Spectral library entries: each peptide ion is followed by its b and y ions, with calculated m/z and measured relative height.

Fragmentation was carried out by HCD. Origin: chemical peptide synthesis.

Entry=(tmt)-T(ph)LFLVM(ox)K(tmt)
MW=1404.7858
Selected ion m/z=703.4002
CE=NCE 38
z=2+
376.276 [100] (y1)
411.184 [93] (b1)
523.311 [47] (y2)
524.268 [14] (b2)
735.464 [34] (y4)
784.421 [35] (b4)
882.532 [23] (y5)
883.489 [21] (b5)
995.616 [24] (y6)

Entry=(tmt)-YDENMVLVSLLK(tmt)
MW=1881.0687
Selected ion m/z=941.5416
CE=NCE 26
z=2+
376.276 [99] (y1)
393.234 [29] (b1)
489.360 [51] (y2)
508.260 [84] (b2)
602.444 [28] (y3)
637.303 [34] (b3)
689.476 [100] (y4)
751.346 [21] (b4)
788.544 [52] (y5)
882.386 [49] (b5)
901.628 [79] (y6)
981.455 [83] (b6)
1000.697 [38] (y7)
1094.539 [55] (b7)
1131.737 [17] (y8)
1193.607 [81] (b8)
1245.780 [27] (y9)
1280.639 [24] (b9)
1374.823 [51] (y10)
1489.850 [25] (y11)
1506.807 [40] (b11)

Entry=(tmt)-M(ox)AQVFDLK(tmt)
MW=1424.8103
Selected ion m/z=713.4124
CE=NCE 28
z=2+
376.276 [27] (y1)
377.206 [24] (b1)
448.243 [9] (b2)
489.360 [100] (y2)
576.301 [10] (b3)
604.387 [12] (y3)
675.370 [8] (b4)
751.455 [16] (y4)
822.438 [2] (b5)
850.524 [8] (y5)
937.465 [14] (b6)
978.582 [4] (y6)
1049.619 [8] (y7)

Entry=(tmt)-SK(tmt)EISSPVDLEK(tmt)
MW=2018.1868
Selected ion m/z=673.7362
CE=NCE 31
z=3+
317.202 [2] (b1)
337.734 [4] (b2++)
376.276 [25] (y1)
402.255 [27] (b3++)
458.797 [29] (b4++)
465.279 [21] (y6++)
502.313 [33] (b5++)
505.318 [27] (y2)
508.795 [4] (y7++)
545.829 [60] (b6++)
594.355 [4] (b7++)
618.402 [46] (y3)
643.890 [33] (b8++)
701.403 [100] (b9++)
733.429 [46] (y4)
757.945 [15] (b10++)
803.503 [4] (b3)
822.466 [17] (b11++)
832.498 [12] (y5)
852.003 [4] (y11++)
916.587 [6] (b4)
929.551 [38] (y6)
1003.619 [8] (b5)
1016.583 [12] (y7)
1090.651 [17] (b6)
1103.615 [17] (y8)
1216.699 [6] (y9)
1286.772 [2] (b8)
1401.799 [2] (b9)

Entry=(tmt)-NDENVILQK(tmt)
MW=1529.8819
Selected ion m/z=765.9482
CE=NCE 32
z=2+
344.213 [31] (b1)
376.276 [77] (y1)
459.240 [92] (b2)
504.334 [73] (y2)
588.283 [37] (b3)
617.418 [92] (y3)
702.326 [68] (b4)
730.502 [64] (y4)
801.394 [100] (b5)
829.571 [22] (y5)
914.478 [89] (b6)
943.614 [24] (y6)
1027.562 [50] (b7)
1072.656 [35] (y7)
1155.621 [28] (b8)
1187.683 [15] (y8)

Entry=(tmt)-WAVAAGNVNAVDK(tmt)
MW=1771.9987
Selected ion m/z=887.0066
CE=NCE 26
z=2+
376.276 [100] (y1)
416.250 [35] (b1)
487.287 [40] (b2)
491.303 [23] (y2)
586.355 [56] (b3)
590.371 [11] (y3)
657.392 [37] (b4)
661.408 [9] (y4)
728.429 [32] (b5)
775.451 [18] (y5)
785.451 [9] (b6)
874.520 [7] (y6)
899.494 [9] (b7)
988.562 [5] (y7)
998.562 [11] (b8)
1045.584 [21] (y8)
1112.605 [2] (b9)
1116.621 [16] (y9)
1183.642 [4] (b10)
1187.658 [19] (y10)
1282.711 [4] (b11)
1286.727 [7] (y11)
1357.764 [9] (y12)
1397.737 [12] (b12)

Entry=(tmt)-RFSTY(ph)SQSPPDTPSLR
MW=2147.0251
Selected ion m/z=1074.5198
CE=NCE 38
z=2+
175.119 [32] (y1)
288.203 [4] (y2)
375.235 [2] (y3)
386.271 [18] (b1)
472.288 [22] (y4)
533.340 [4] (b2)
573.336 [100] (y5)
633.789 [2] (b8++)
682.316 [3] (b9++)
688.362 [3] (y6)
785.415 [4] (y7)
788.356 [3] (b11++)
882.468 [25] (y8)
969.500 [6] (y9)
1179.540 [4] (b7)
1266.572 [5] (b8)
1575.704 [19] (b11)
1615.700 [3] (y14)

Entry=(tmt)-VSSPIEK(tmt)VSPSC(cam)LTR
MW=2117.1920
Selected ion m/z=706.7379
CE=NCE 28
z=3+
175.119 [54] (y1)
276.167 [6] (y2)
329.239 [60] (b1)
367.187 [2] (y6++)
389.251 [5] (y3)
416.271 [18] (b2)
503.303 [29] (b3)
600.374 [61] (b7++)
638.866 [69] (y9++)
649.908 [86] (b8++)
693.424 [100] (b9++)
703.387 [16] (y10++)
733.366 [30] (y6)
808.456 [37] (y12++)
820.398 [30] (y7)
851.972 [17] (y13++)
865.482 [16] (b12++)
895.488 [59] (y14++)
919.467 [12] (y8)
922.024 [12] (b13++)
972.547 [25] (b14++)